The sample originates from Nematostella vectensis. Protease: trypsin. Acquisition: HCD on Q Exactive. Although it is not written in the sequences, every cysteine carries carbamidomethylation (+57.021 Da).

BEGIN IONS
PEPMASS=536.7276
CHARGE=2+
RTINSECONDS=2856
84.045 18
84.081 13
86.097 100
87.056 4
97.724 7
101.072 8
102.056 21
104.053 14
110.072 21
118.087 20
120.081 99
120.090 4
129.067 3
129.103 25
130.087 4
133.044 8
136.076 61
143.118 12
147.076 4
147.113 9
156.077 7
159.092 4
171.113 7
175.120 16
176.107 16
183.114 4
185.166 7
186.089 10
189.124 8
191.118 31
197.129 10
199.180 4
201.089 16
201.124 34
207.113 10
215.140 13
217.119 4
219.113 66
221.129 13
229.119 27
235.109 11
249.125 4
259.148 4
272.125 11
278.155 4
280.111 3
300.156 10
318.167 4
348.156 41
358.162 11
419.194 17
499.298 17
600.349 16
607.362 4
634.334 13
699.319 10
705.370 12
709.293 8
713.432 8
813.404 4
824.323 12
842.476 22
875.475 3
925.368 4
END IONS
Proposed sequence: FTDTCWDK - confident, 98%
PTMs: only the fixed ones; Chemical formula: C47H65N11O16S; Precursor mass error: +7.0 ppm; Explained intensity: 20%; Cleavages seen: 4 of 7; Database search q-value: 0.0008; Protein's organism: Nematostella vectensis; Residues the ladder does not order: T4-D7
Marked peaks: 84.081 = immonium K-NH3, 120.081 = immonium F, 129.103 = y1-H2O, 130.087 = y1-NH3, 133.044 = immonium C(cam), 147.113 = y1, 159.092 = immonium W, 221.129 = a2, 249.125 = b2, 709.293 = y5, 824.323 = y6, 925.368 = y7